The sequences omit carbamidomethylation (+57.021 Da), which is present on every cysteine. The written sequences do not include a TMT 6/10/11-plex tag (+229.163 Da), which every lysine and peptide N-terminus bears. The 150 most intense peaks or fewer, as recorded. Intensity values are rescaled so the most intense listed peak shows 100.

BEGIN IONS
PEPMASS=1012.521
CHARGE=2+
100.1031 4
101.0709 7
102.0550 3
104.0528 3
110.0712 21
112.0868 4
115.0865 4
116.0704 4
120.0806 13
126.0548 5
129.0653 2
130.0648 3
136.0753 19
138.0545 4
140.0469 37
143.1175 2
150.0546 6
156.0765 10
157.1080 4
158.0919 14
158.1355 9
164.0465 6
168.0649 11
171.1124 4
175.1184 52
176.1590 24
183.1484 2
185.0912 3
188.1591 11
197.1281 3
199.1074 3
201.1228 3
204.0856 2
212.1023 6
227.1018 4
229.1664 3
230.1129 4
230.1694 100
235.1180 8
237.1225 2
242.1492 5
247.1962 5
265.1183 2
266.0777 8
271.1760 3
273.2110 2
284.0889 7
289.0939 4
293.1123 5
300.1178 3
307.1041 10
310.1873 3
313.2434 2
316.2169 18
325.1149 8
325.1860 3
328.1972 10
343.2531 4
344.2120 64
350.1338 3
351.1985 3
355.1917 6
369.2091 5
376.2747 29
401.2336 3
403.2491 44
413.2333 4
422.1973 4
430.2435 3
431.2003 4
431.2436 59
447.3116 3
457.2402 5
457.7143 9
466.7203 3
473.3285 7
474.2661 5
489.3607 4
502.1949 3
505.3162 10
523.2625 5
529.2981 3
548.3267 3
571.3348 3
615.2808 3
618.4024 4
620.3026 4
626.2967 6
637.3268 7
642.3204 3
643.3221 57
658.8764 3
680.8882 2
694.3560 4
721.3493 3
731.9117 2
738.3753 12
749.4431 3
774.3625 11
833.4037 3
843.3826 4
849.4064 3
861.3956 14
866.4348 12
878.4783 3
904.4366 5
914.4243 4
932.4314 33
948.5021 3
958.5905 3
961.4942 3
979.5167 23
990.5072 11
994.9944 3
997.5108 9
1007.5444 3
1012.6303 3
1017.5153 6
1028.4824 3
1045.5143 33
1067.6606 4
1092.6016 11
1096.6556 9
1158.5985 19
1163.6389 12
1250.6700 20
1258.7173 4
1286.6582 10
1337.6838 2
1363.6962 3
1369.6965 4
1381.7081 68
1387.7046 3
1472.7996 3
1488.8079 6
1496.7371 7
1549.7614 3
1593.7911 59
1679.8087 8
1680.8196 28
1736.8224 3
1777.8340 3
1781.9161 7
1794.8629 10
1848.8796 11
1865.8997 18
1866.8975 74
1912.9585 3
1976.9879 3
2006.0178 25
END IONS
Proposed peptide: NSPDMSAILQTYEGLR
Match probability: 99%
PTMs: only the fixed ones; Calculated monoisotopic mass: 2023.0247 Da; Share of listed intensity explained: 61%; Backbone bonds with an ion: 15 of 15; Protein: TOM1-like protein 2 (NEMVEDRAFT_v1g100273, A7S0W4); Position in protein: 130-145; Taxon: Nematostella vectensis
What each peak is:
101.07 Imm-Q
102.06 Imm-E
104.05 Imm-M
112.09 Imm-R-NH3
136.08 Imm-Y
143.12 int(GL-CO)
157.11 y1-H2O
158.09 y1-NH3
171.11 int(GL)
175.12 y1
185.09 int(SP)
212.10 int(QT-H2O)
230.11 int(QT)
230.17 tag ion
237.12 int(TY-CO)
242.15 int(LQ)
265.12 int(TY)
271.18 y2-NH3
293.11 int(YE)
300.12 int(SPD)
316.22 a1
328.20 y3-NH3
344.21 b1
350.13 int(YEG)
403.25 a2
413.23 b2-H2O
431.24 b2
457.24 y4-NH3
474.27 y4
502.19 int(PDMSA)
615.28 int(PDMSAI)
620.30 y5-NH3
626.30 b4-NH3
637.33 y5
643.32 b4
721.35 y6-NH3
738.38 y6
774.36 b5
833.40 a6
843.38 b6-H2O
849.41 y7-NH3
861.40 b6
866.43 y7
904.44 a7
914.42 b7-H2O
932.43 b7
979.52 y8
1017.52 a8
1028.48 b8-NH3
1045.51 b8
1092.60 y9
1158.60 b9
1163.64 y10
1250.67 y11
1286.66 b10
1363.70 y12-H2O
1369.70 b11-H2O
1381.71 y12
1387.70 b11
1496.74 y13
1593.79 y14
1679.81 b13
1680.82 y15
1736.82 b14

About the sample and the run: Sampled organism(s): Nematostella vectensis. Sample conditions: material: decellularized mesoglea (extracellular matrix). Cleavage enzyme: trypsin. Which instrument? Q Exactive.